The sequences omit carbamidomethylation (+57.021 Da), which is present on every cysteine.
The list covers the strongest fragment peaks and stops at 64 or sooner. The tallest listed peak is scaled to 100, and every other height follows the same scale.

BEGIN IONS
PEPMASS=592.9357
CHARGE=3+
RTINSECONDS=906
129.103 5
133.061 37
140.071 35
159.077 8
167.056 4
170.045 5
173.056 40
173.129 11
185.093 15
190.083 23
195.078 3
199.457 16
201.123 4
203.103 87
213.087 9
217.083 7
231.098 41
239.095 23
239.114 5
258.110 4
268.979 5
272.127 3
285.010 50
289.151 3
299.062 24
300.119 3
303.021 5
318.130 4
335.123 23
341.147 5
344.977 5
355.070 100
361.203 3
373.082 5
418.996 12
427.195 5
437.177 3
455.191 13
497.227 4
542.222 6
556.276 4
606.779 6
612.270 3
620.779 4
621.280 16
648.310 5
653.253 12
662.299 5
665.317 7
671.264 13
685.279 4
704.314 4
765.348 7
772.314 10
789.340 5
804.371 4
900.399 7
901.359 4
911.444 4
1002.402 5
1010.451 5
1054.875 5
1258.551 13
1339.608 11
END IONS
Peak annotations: y1 (133.061), y2-NH3 (173.056), y2 (190.083), a2 (203.103), b2-H2O (213.087), b2 (231.098), y3-NH3 (272.127), y3 (289.151), b3-H2O (300.119), b3 (318.130), SETH internal (455.191), y11-NH3^2+ (606.779), b11-H2O^2+ (620.779), b6 (685.279), y14-NH3^2+ (765.348), b7 (772.314), b8 (901.359), b9 (1002.402), b11 (1258.551)
Candidate sequences:
1. TESETHSETKQETVGN (confidence 0.99)
Modified residues: none
Molecular formula: C70H113N21O33
Calculated monoisotopic mass: 1775.7810 Da
Mass error: +2.4 ppm
Neutral mass: 1775.785 Da
Stretches of unproven order: T1-E2, E4-H6, K10-Q11, E12-T13

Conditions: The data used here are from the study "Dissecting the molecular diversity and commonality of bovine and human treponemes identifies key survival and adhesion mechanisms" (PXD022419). Conditions of this sample: organism: Treponema phagedenis; material: cell pellet. Proteolytic enzyme: trypsin. The peptides were measured on Q Exactive.